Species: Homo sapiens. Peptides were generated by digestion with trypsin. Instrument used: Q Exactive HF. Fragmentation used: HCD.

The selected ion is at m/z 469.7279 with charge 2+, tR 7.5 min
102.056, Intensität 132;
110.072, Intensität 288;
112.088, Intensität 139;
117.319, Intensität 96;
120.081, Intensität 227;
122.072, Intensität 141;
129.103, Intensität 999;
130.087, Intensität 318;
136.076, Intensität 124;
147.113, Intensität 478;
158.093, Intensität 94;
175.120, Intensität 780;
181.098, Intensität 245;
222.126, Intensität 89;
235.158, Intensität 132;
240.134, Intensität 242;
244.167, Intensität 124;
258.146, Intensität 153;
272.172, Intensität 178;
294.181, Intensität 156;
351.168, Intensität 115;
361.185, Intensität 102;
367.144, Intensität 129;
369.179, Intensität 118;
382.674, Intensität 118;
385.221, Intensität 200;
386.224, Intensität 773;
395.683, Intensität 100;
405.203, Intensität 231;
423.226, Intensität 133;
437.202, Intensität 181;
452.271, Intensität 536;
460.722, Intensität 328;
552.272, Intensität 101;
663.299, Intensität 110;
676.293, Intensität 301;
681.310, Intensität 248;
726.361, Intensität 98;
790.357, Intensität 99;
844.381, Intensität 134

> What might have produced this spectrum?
{"EKEEFEK": "99%"}

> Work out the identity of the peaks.
| m/z | ion |
|---|---|
| 102.056 | a1 |
| 120.081 | imm. F |
| 129.103 | y1-H2O |
| 130.087 | y1-NH3 |
| 147.113 | y1 |
| 240.134 | b2-H2O |
| 258.146 | b2 |
| 369.179 | b3-H2O |
| 405.203 | y6++ |
| 423.226 | y3 |
| 460.722 | precursor-H2O++ |
| 552.272 | y4 |
| 663.299 | b5 |
| 681.310 | y5 |

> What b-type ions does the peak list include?
b2 and b5.

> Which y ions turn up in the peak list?
y1, y3, y4, y5 and y6.

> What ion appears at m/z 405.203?
m/z 405.203 represents y6++, namely the last 6 residues (KEEFEK), charge 2+.

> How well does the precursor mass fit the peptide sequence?
The computed m/z is 469.7269; the error is therefore +2.1 ppm.